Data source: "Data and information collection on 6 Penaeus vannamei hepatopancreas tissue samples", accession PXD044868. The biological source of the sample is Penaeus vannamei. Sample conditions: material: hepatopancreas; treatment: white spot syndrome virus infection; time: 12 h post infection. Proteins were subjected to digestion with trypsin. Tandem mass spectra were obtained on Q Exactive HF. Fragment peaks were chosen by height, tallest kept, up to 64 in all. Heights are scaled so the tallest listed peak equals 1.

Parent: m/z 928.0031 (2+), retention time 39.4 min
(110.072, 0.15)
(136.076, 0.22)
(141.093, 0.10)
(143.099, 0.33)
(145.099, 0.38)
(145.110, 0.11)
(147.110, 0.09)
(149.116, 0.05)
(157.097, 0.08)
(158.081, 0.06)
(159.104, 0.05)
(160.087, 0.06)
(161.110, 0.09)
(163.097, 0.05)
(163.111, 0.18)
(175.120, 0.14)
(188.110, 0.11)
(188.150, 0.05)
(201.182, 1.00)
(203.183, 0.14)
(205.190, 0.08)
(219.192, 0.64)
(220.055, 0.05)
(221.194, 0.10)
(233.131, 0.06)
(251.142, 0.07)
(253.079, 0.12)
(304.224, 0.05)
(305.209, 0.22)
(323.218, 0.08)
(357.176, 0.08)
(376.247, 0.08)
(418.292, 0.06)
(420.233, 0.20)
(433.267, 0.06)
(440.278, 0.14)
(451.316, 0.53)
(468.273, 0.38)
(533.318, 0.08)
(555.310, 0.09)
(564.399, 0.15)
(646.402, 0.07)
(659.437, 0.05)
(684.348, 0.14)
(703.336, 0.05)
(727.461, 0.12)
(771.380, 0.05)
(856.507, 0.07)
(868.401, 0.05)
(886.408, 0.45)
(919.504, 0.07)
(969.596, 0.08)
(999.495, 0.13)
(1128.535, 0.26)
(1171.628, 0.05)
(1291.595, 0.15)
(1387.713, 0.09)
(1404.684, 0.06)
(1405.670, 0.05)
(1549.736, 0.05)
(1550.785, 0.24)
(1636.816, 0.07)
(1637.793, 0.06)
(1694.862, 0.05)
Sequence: (+304.21)-YSESDIEYLK(+304.21) 0.99
Precursor mass error: +2.4 ppm
Matched intensity: 37%
Bond coverage: 9 of 9
Source protein: Nicotinate phosphoribosyltransferase (C7M84_002798, A0A423TPX8)
Species: Penaeus vannamei
Measured neutral mass: 1853.992 Da
Order not shown by the fragments: none
Labelled peaks: 451.32 [y1+], 564.40 [y2+], 727.46 [y3+], 856.51 [y4+], 969.60 [y5+], 1171.63 [y7+], 1387.71 [y9+], 468.27 [b1+], 555.31 [b2+], 684.35 [b3+], 771.38 [b4+], 886.41 [b5+], 999.50 [b6+], 1128.54 [b7+], 1291.60 [b8+], 1404.68 [b9+], 868.40 [b5-H2O+], 440.28 [a1+], 136.08 [immonium Y], 305.21 [whole tag]